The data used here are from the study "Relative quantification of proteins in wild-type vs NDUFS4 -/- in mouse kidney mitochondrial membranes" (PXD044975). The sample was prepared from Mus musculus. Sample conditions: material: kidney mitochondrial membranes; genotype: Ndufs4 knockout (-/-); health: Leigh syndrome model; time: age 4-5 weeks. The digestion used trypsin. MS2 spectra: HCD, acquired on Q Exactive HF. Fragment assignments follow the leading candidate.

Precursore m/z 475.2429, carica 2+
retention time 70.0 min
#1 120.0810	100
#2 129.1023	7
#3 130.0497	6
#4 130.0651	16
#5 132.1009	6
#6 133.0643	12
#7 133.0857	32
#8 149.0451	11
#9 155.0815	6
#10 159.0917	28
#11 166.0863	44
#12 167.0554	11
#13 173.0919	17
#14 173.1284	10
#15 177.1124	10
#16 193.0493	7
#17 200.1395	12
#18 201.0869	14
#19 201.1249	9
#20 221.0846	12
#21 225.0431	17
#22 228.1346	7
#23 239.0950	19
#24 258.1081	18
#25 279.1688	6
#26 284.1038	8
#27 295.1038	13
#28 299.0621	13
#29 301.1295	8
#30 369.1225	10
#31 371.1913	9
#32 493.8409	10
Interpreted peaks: y1+ = 166.0863, y2+ = 279.1688, b2+ = 201.0869, b3+ = 258.1081, b4+ = 371.1913, a2+ = 173.0919, int. NL-CO = 200.1395, int. NL = 228.1346, int. WN = 301.1295, F immonium = 120.0810, W immonium = 159.0917
Match: AEGLWNLF
Estimated confidence: secure
Explained intensity: 52%; Bond coverage: 5 of 7; Neutral mass: 948.471 Da; Order taken from the database: A1-E2, W5-N6